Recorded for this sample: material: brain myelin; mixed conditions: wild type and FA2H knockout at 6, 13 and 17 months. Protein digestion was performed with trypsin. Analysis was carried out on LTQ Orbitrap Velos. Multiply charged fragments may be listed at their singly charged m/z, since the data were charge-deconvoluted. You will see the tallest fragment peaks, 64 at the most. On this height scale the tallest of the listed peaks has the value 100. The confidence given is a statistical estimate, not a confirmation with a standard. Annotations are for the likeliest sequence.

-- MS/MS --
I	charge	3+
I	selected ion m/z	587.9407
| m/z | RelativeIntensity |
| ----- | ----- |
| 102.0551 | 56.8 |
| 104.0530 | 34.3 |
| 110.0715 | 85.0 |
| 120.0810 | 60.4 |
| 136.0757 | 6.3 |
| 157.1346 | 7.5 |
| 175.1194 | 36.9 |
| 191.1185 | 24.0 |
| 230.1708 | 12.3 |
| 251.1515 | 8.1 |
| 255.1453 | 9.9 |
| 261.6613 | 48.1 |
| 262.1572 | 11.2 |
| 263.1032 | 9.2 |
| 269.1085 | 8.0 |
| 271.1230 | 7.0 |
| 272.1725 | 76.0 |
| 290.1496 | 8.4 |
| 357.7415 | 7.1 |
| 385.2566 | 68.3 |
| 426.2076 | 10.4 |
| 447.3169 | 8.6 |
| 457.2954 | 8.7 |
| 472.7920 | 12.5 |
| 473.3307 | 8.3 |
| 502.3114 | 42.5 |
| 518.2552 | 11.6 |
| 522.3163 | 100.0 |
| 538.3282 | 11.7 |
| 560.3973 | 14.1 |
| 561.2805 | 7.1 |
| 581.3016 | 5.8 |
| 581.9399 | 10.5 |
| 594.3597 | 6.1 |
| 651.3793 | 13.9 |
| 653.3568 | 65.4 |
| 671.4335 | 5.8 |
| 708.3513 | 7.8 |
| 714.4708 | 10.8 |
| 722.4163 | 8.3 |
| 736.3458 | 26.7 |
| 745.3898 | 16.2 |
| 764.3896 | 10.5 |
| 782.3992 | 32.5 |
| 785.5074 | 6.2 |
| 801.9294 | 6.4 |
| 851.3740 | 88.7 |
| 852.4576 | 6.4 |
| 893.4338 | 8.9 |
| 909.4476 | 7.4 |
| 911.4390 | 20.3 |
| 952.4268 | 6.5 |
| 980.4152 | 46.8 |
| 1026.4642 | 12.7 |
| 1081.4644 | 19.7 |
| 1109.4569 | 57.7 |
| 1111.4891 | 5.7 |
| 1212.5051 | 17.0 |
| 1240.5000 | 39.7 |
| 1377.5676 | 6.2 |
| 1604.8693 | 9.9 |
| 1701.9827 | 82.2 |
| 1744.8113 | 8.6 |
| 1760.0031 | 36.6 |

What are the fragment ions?
102.0551 -> immonium E, 104.0530 -> immonium M, 110.0715 -> immonium H, 120.0810 -> immonium F, 175.1194 -> y1, 251.1515 -> int(HL), 255.1453 -> y2-NH3, 261.6613 -> y4^2+, 263.1032 -> int(FD), 269.1085 -> int(MH), 271.1230 -> b2-NH3, 272.1725 -> y2, 385.2566 -> y3, 522.3163 -> y4, 581.9399 -> parent-H2O^3+, 653.3568 -> y5, 708.3513 -> a6, 736.3458 -> b6, 764.3896 -> y6-H2O, 782.3992 -> y6, 851.3740 -> b7, 893.4338 -> y7-H2O, 911.4390 -> y7, 952.4268 -> a8, 980.4152 -> b8, 1026.4642 -> y8, 1081.4644 -> a9, 1109.4569 -> b9, 1212.5051 -> a10, 1240.5000 -> b10, 1377.5676 -> b11

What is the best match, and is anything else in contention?
MRETAFDEEMHLPR, probability 0.99

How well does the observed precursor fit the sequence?
+1.6 ppm, based on a calculated m/z of 587.9398.

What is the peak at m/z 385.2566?
The peak at m/z 385.2566 belongs to y3, i.e. the last 3 residues (LPR), charge 1+.

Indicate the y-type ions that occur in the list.
y1, y2, y3, y4, y5, y6, y7 and y8.